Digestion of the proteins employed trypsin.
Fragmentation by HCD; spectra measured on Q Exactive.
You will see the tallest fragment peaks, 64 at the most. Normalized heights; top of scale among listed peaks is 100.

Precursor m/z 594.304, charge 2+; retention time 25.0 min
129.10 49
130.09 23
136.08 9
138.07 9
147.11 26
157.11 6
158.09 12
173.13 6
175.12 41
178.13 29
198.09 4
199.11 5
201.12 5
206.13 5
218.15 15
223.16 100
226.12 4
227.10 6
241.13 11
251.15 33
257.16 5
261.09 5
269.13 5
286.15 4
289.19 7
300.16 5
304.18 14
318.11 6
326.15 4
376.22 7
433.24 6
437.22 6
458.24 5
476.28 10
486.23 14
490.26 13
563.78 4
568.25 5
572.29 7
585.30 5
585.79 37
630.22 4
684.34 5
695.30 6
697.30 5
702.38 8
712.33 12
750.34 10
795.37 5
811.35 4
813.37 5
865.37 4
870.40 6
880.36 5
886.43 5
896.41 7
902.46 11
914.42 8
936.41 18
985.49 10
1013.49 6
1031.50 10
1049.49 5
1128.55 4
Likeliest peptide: REGE(me)PETTVR
Certainty: 90%
Close rivals: n/a
Calculated mass: 1186.5942 Da | Matched intensity: 34% | Stretches of unproven order: G3-E4, P5-E6
Labelled peaks: 175.12: y1 | 476.28: y4 | 702.38: y6 | 902.46: y8 | 1031.50: y9 | 286.15: b2 | 486.23: b4 | 712.33: b6 | 813.37: b7 | 914.42: b8 | 1013.49: b9 | 157.11: y1-H2O | 158.09: y1-NH3 | 257.16: y2-NH3 | 269.13: b2-NH3 | 326.15: b3-NH3 | 695.30: b6-NH3 | 795.37: b7-H2O | 896.41: b8-H2O | 458.24: a4 | 684.34: a6 | 886.43: a8 | 985.49: a9 | 585.30: parent-H2O++ | 585.79: parent-NH3++